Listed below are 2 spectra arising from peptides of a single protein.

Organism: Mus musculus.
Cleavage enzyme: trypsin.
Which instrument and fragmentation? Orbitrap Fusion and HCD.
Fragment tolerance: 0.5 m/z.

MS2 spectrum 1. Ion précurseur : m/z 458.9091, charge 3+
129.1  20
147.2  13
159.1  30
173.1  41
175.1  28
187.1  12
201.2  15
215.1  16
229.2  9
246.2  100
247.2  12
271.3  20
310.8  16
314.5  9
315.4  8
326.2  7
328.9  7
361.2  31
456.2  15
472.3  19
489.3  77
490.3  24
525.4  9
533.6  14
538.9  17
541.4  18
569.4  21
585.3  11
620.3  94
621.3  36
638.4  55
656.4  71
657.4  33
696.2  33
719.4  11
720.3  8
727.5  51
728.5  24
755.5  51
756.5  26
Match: IREGLSVMQDAR (confidence 0.99)
Interpreted peaks: 175.1 is y1, 246.2 is y2, 361.2 is y3, 489.3 is y4, 620.3 is y5, 310.8 is y5^2, 719.4 is y6, 456.2 is b4, 569.4 is b5, 656.4 is b6, 328.9 is b6^2, 755.5 is b7, 472.3 is y4-NH3, 638.4 is b6-H2O, 541.4 is a5, 490.3 is y4+i, 621.3 is y5+i, 657.4 is b6+i, 756.5 is b7+i

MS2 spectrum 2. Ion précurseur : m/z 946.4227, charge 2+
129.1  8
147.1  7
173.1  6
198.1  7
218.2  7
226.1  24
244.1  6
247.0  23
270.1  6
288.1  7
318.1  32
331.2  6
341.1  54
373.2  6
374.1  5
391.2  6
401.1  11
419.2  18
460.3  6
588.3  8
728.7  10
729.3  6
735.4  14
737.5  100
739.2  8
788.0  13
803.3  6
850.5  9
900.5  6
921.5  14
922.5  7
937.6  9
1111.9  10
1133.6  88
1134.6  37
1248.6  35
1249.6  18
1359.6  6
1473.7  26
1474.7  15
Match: MDATPQDPDADFQELAK (confidence 0.99)
Interpreted peaks: 147.1 is y1, 218.2 is y2, 331.2 is y3, 460.3 is y4, 588.3 is y5, 735.4 is y6, 850.5 is y7, 921.5 is y8, 1133.6 is y10, 1248.6 is y11, 1473.7 is y13, 737.5 is y13^2, 788.0 is y14^2, 247.0 is b2, 318.1 is b3, 419.2 is b4, 129.1 is y1-H2O, 1359.6 is y12-NH3, 401.1 is b4-H2O, 391.2 is a4, 937.6 is p-H2O^2, 922.5 is y8+i, 1134.6 is y10+i, 1249.6 is y11+i, 1474.7 is y13+i

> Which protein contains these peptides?
RIKEN cDNA 2900026A02 gene (2900026A02Rik, A0A1B0GR85).